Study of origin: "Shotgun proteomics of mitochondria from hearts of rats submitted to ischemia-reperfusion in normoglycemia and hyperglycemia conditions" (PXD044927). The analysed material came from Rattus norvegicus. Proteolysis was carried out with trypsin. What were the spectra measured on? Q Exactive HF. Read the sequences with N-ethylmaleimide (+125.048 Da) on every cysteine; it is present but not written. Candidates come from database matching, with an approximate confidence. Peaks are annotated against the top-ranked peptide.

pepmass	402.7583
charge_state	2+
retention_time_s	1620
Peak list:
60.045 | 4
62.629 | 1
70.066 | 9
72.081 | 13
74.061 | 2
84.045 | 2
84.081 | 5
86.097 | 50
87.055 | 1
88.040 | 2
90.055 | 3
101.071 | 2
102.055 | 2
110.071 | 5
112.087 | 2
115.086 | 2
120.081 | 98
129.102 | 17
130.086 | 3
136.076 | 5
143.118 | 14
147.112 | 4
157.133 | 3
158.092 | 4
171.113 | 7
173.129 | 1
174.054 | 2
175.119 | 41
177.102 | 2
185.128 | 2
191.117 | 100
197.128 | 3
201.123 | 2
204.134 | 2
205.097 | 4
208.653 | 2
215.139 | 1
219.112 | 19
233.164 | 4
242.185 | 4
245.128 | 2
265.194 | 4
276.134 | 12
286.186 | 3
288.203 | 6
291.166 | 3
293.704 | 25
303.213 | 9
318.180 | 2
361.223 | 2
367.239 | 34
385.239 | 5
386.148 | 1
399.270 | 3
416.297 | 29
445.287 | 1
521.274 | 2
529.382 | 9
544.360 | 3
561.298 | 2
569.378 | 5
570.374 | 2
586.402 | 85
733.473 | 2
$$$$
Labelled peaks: 84.081 is imm K-NH3, 86.097 is imm L/I, 112.087 is imm R-NH3, 120.081 is imm F, 143.118 is internal GI-CO, 158.092 is y1-NH3, 171.113 is internal GI, 175.119 is y1, 177.102 is internal FG-CO, 191.117 is a2, 205.097 is internal FG, 219.112 is b2, 242.185 is internal LK, 265.194 is y4^2, 276.134 is b3, 286.186 is y2-NH3, 293.704 is y5^2, 303.213 is y2, 318.180 is internal FGI, 367.239 is y6^2, 399.270 is y3-NH3, 416.297 is y3, 529.382 is y4, 569.378 is y5-NH3, 586.402 is y5, 733.473 is y6
Candidate: AFGILKR (confidence 0.99)
PTMs: none
Molecular formula: C38H65N11O8
Monoisotopic mass: 803.5018 Da
Error: +0.4 ppm
Share of listed intensity explained: 82%
Bonds covered: 6 of 6
From protein: Fumarate hydratase, mitochondrial (Fh, P14408)
Residues: 92-98
Species: Rattus norvegicus
Neutral mass: 803.502 Da
Order not fixed by the main ion series: none